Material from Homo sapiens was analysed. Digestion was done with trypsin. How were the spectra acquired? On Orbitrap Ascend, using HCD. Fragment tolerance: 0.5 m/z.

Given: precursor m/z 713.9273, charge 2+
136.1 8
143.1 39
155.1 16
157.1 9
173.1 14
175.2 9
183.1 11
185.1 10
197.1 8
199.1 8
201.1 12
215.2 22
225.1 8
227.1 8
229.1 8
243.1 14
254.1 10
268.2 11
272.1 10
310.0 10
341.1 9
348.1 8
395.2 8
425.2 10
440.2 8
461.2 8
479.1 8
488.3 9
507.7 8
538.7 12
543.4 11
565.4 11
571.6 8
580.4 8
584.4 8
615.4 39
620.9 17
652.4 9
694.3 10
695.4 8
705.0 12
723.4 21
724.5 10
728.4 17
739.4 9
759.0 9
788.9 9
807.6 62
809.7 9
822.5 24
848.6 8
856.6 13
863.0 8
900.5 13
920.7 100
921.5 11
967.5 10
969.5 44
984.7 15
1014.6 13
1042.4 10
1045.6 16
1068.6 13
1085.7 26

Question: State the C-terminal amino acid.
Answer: Lysine [K].

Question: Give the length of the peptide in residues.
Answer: Residues: 12.

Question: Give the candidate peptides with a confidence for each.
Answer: ELVTQQLPHLLK(+8.01) 99%

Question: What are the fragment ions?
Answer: 155.1 is y1, 215.2 is a2, 225.1 is b2-H2O, 243.1 is b2, 268.2 is y2, 425.2 is b4-H2O, 543.4 is y9++ or a5, 615.4 is y5, 705.0 is p-H2O++, 728.4 is y6, 856.6 is y7, 984.7 is y8, 1068.6 is y9-NH3, 1085.7 is y9

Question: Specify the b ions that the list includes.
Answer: b2.

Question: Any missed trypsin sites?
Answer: None.